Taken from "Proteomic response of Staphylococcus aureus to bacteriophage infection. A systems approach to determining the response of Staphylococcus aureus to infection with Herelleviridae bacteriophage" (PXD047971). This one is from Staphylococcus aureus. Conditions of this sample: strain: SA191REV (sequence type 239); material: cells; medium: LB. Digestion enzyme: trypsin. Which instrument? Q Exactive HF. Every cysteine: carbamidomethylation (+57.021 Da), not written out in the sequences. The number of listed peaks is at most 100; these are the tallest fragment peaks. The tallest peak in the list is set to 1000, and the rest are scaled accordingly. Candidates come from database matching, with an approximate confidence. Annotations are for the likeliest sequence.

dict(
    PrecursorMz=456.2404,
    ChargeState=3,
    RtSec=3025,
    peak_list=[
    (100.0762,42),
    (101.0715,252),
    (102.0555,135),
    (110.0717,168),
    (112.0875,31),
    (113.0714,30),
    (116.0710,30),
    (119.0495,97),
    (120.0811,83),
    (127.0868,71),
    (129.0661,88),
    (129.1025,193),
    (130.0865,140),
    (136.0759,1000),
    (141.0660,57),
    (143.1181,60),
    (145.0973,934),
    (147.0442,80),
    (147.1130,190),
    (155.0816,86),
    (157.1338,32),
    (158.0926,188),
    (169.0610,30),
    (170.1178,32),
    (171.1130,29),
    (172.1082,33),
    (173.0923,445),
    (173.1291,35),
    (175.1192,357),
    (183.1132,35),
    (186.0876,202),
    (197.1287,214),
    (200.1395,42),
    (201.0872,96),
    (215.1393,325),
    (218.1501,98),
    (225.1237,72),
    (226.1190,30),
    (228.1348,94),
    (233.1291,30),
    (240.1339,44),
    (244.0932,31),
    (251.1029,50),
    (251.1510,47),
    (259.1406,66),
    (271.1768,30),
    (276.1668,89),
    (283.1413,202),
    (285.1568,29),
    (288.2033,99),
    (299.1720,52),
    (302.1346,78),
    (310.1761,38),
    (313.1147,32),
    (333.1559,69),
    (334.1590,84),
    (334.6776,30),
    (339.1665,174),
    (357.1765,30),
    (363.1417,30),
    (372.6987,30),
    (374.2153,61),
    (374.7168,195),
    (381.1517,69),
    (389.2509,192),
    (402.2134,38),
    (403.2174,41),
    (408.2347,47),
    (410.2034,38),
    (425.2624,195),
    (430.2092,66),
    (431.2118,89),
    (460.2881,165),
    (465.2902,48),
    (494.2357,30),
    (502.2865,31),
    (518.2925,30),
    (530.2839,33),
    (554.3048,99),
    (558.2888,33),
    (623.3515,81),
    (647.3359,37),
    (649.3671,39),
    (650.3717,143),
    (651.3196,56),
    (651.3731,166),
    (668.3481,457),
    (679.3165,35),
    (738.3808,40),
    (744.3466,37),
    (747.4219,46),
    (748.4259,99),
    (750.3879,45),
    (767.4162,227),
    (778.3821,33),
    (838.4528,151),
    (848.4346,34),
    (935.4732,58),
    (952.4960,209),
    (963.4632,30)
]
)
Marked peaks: imm E = 102.0555, imm H = 110.0717, imm R-NH3 = 112.0875, a2 = 145.0973, b2-H2O = 155.0816, y1-NH3 = 158.0926, b2 = 173.0923, y1 = 175.1192, y2-NH3 = 271.1768, int(NAV) = 285.1568, y2 = 288.2033, int(INA) = 299.1720, b3 = 302.1346, y5++ = 334.6776, int(EIN-H2O) = 339.1665, int(EIN) = 357.1765, int(NEH-H2O) = 363.1417, int(NEH) = 381.1517, y3-NH3 = 408.2347, y3 = 425.2624, int(NEHL) = 494.2357, y4 = 554.3048, y5-NH3 = 651.3196, y5 = 668.3481, y6-NH3 = 750.3879, y6 = 767.4162, y7 = 838.4528, y8-NH3 = 935.4732, y8 = 952.4960
Proposed sequence: TAEINAVNEHLR (confidence 99%)
Mods: none | Molecular formula: C57H95N19O20 | Mass error: -0.5 ppm | Intensity explained: 41% | Bond coverage: 10 of 11 | From protein: Small ribosomal subunit protein uS15 (rpsO, Q99UJ9) | Residues: 33-44 | Species: Staphylococcus aureus | Observed mass: 1365.699 Da